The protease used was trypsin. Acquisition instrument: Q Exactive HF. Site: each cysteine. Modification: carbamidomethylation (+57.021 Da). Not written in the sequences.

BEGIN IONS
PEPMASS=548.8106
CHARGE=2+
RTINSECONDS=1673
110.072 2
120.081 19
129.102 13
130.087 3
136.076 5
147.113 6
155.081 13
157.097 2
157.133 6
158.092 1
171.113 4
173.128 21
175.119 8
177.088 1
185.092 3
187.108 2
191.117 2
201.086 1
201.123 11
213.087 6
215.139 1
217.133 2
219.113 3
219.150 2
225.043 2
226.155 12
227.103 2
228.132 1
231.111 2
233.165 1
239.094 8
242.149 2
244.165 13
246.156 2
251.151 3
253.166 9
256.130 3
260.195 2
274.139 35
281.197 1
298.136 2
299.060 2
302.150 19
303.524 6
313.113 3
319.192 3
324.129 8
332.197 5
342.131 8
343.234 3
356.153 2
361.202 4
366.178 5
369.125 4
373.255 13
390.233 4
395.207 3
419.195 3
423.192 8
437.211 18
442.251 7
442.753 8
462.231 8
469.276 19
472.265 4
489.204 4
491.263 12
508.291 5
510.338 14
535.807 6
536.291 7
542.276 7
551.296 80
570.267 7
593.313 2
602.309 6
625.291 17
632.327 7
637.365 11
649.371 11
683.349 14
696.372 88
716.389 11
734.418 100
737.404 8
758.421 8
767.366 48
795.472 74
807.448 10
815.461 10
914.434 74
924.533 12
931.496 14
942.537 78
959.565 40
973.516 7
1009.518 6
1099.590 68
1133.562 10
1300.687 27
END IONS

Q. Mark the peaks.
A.
- y1, 147.113
- y2, 260.195
- y4, 510.338
- y7, 795.472
- y8, 942.537
- b2, 155.081
- b3, 302.150
- y1-H2O, 129.102
- y1-NH3, 130.087
- y8-H2O, 924.533
- Imm-H, 110.072
- Imm-F, 120.081

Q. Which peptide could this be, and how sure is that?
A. {"GPFVADHLLK": 0.98}

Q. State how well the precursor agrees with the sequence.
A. The theoretical value, m/z 548.8111, yields a relative error of -0.9 ppm.

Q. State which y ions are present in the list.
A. y1, y2, y4, y7 and y8.

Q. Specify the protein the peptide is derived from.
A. Small ribosomal subunit protein uS19c (rps19, P59776), residues 8 to 17.